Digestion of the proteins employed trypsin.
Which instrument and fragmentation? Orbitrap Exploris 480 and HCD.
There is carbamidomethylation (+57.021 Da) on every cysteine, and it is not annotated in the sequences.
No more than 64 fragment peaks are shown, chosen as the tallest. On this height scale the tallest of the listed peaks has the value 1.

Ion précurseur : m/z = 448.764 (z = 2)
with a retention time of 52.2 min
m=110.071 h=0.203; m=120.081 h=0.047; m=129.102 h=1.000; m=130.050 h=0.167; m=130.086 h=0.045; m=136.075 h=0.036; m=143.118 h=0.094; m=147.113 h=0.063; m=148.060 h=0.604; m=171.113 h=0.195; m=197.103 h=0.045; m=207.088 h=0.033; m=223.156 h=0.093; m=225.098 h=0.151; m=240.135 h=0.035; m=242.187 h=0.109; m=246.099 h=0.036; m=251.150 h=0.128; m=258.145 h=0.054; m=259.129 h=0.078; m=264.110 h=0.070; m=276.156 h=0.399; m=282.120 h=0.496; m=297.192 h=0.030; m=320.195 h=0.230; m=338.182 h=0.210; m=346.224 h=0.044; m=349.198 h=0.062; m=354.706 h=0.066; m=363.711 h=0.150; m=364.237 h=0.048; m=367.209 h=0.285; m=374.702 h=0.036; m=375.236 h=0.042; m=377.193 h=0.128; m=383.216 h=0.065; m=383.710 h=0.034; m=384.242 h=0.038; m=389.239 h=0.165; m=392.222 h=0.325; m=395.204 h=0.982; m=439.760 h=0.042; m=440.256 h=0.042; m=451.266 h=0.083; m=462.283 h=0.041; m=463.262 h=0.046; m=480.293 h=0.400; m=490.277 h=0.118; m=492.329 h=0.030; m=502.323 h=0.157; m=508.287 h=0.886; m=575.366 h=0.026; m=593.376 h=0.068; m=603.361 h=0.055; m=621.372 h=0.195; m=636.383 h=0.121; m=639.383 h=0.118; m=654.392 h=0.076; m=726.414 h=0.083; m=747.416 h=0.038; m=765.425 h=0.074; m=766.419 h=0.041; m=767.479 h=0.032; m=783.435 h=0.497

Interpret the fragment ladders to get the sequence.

Precursor (2+) at m/z 448.764: neutral mass 895.513 Da.

y fragments, read from the C-terminus, starting with one water and one proton (19.018):
y1 148.060: +129.042 = E
y2 276.156: +128.096 = K
y3 389.239: +113.083 = L/I
y4 502.323: +113.084 = L/I
y5 639.383: +137.060 = H
y6 726.414: +87.031 = S
y7 783.435: +57.021 = G
From the last y ion up to MH+: 113.09 = L/I

b ions in order from the N-terminus, measured from a proton (1.007):
b2 171.113: +170.106 = a mass that would fit A + V, or G + L/I
b3 258.145: +87.032 = S
b4 395.204: +137.059 = H
b5 508.287: +113.083 = L/I
b6 621.372: +113.085 = L/I
Interval from the last b ion to the full peptide (MH+ less H2O): 257.14 = a mass that would fit E + K, or R + T

Calculated mass 895.513 Da; matched peptide IGSHILKE. Caveat: nothing in these steps tells L from I.

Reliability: secure, 99%
Interpreted peaks: 110.07 (H immonium) | 130.05 (y1-H2O) | 143.12 (a2) | 148.06 (y1) | 171.11 (b2) | 197.10 (SH-CO internal) | 207.09 (SH-H2O internal) | 223.16 (HI-CO internal) | 225.10 (SH internal) | 240.14 (b3-H2O) | 242.19 (LK internal) | 251.15 (HI internal) | 258.15 (b3) | 259.13 (y2-NH3) | 264.11 (GSH-H2O internal) | 276.16 (y2) | 282.12 (GSH internal) | 320.20 (y5(2+)) | 338.18 (SHI internal) | 354.71 (y6-H2O(2+)) | 363.71 (y6(2+)) | 364.24 (HIL internal) | 367.21 (a4) | 375.24 (b7(2+)) | 377.19 (b4-H2O) | 383.22 (y7-H2O(2+)) | 383.71 (y7-NH3(2+)) | 389.24 (y3) | 392.22 (y7(2+)) | 395.20 (b4) | 439.76 (p-H2O(2+)) | 451.27 (SHIL internal) | 480.29 (a5) | 490.28 (b5-H2O) | 492.33 (HILK internal) | 502.32 (y4) | 508.29 (b5) | 593.38 (a6) | 603.36 (b6-H2O) | 621.37 (b6) | 639.38 (y5) | 726.41 (y6) | 765.43 (y7-H2O) | 783.44 (y7)